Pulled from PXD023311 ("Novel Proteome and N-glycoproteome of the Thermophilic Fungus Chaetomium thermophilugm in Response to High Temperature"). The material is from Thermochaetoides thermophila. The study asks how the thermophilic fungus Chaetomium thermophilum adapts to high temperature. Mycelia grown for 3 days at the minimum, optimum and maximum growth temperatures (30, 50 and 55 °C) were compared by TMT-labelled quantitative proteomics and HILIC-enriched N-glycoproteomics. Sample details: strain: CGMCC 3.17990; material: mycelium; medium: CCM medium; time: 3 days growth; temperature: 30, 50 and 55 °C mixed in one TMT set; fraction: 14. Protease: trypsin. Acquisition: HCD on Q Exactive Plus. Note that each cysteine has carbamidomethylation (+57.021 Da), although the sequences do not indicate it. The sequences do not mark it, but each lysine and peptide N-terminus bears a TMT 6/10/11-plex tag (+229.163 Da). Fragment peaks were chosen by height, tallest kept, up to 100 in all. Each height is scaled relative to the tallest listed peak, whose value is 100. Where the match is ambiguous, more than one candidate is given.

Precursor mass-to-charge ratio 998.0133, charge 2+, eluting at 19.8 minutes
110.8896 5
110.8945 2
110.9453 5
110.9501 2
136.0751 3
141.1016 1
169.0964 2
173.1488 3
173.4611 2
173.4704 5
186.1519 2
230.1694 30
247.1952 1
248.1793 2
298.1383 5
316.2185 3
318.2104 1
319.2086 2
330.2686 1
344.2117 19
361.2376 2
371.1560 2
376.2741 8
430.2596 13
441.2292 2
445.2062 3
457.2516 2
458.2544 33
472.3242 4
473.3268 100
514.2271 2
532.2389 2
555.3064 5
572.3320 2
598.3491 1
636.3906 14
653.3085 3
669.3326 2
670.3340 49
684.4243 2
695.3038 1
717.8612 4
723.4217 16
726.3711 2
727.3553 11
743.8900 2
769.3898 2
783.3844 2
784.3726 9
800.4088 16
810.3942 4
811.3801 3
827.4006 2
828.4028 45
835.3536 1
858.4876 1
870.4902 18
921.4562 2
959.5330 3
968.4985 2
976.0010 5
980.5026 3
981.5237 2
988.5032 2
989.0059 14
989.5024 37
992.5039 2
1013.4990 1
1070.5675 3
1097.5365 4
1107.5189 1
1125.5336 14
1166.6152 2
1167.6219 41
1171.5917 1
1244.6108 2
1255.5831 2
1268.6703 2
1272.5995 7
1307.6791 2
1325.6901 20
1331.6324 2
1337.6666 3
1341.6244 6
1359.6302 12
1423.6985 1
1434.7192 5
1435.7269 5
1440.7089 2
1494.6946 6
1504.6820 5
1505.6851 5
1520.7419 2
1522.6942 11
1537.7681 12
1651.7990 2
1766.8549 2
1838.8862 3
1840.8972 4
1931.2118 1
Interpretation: NNPDGTPAEFSYPK
Match confidence: 99%
Precursor mass error: -1.5 ppm
Intensity explained: 84%
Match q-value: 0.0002
Protein match: Succinyl-CoA:3-ketoacid-coenzyme A transferase (CTHT_0017510, G0S2K1)
Protein positions: 174-187
Species: Chaetomium thermophilum
Neutral mass: 1994.012 Da
Order not shown by the fragments: A8-E9
Fragment assignments: Imm-Y 136.0751; int(PA-CO) 141.1016; int(PA) 169.0964; cleaved tag 230.1694; int(PAE) 298.1383; a1+ 316.2185; b1+ 344.2117; int(PDGT) 371.1560; y1+ 376.2741; a2+ 430.2596; b2-NH3+ 441.2292; int(PAEF) 445.2062; b2+ 458.2544; y2+ 473.3268; int(PAEFS) 532.2389; b3+ 555.3064; y3+ 636.3906; b4-NH3+ 653.3085; b4+ 670.3340; int(PAEFSY) 695.3038; y4+ 723.4217; b5+ 727.3553; y12++ 769.3898; a6+ 800.4088; b6-H2O+ 810.3942; b6-NH3+ 811.3801; b6+ 828.4028; y5+ 870.4902; y6-H2O+ 981.5237; parent-H2O++ 989.0059; parent-NH3++ 989.5024; y7+ 1070.5675; a9+ 1097.5365; b9-H2O+ 1107.5189; b9+ 1125.5336; y8+ 1167.6219; a10+ 1244.6108; b10-NH3+ 1255.5831; y9+ 1268.6703; b10+ 1272.5995; y10-H2O+ 1307.6791; y10+ 1325.6901; a11+ 1331.6324; b11-H2O+ 1341.6244; b11+ 1359.6302; y11-NH3+ 1423.6985; y11+ 1440.7089; a12+ 1494.6946; b12-H2O+ 1504.6820; b12-H2O+ iso1 1505.6851; y12-NH3+ 1520.7419; b12+ 1522.6942; y12+ 1537.7681; y13+ 1651.7990